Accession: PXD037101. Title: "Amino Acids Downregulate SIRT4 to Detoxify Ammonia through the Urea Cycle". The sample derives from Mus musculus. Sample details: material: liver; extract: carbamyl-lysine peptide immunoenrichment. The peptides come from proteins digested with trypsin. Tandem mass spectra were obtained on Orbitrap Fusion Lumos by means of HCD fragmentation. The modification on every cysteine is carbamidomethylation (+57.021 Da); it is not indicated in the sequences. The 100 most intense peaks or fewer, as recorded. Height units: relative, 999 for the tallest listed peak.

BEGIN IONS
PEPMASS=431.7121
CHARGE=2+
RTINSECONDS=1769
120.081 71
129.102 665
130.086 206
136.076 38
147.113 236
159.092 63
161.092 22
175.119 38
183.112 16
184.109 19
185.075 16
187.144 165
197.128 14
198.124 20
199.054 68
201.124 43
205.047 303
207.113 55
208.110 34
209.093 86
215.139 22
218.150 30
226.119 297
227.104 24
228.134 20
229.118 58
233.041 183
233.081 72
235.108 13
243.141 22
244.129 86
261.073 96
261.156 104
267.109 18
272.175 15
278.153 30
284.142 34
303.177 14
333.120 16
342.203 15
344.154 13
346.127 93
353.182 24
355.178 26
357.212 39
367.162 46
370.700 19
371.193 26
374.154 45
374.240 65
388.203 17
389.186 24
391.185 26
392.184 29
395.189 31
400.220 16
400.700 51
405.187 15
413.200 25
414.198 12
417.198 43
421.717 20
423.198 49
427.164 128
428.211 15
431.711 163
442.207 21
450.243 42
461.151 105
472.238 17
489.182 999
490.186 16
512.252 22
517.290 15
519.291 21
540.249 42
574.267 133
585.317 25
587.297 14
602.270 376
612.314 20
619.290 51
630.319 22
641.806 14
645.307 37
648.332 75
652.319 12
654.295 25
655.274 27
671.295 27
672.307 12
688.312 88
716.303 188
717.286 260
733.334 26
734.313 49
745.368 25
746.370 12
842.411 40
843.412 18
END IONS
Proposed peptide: KDLDDEK (0.30)
Assignments: y1-H2O 129.102 | y1-NH3 130.086 | y1 147.113 | DL-CO internal 201.124 | b2-H2O 226.119 | b2-NH3 227.104 | DL internal 229.118 | b2 244.129 | b3 357.212 | y3-NH3 374.154 | y3 391.185 | p-NH3²⁺ 423.198 | p²⁺ 431.711 | b4 472.238 | y4-NH3 489.182 | y4-NH3 isotope 490.186 | y5-NH3 602.270 | y5 619.290 | a6 688.312 | b6 716.303 | y6-NH3 717.286 | y6 734.313